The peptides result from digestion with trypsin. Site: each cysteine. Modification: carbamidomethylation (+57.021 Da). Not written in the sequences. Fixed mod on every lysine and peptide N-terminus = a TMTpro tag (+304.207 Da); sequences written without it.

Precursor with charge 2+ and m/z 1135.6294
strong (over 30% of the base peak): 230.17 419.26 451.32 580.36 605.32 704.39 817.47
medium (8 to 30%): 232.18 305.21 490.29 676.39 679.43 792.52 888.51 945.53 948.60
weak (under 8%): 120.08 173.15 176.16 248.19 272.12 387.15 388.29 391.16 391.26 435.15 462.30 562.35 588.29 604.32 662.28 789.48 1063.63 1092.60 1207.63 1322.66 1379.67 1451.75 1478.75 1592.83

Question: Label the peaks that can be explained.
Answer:
451.32 → y1 +K
580.36 → y2 +E
679.43 → y3 +V
792.52 → y4 +I
948.60 → y6 +GV
1063.63 → y7 +D
419.26 → b1 +N
490.29 → b2 +A
605.32 → b3 +D
704.39 → b4 +V
817.47 → b5 +I
888.51 → b6 +A
945.53 → b7 +G
1092.60 → b8 +F
1207.63 → b9 +D
1322.66 → b10 +D
1379.67 → b11 +G
1478.75 → b12 +V
562.35 → y2-H2O
588.29 → b3-NH3
391.26 → a1
462.30 → a2
676.39 → a4
789.48 → a5
272.12 → internal-DGV
387.15 → internal-DDGV
391.16 → internal-AGFD
435.15 → internal-GFDD
120.08 → Imm-F
305.21 → cleaved tag

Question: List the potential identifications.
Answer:
1) NADVIAGFDDGVIVEK - 0.99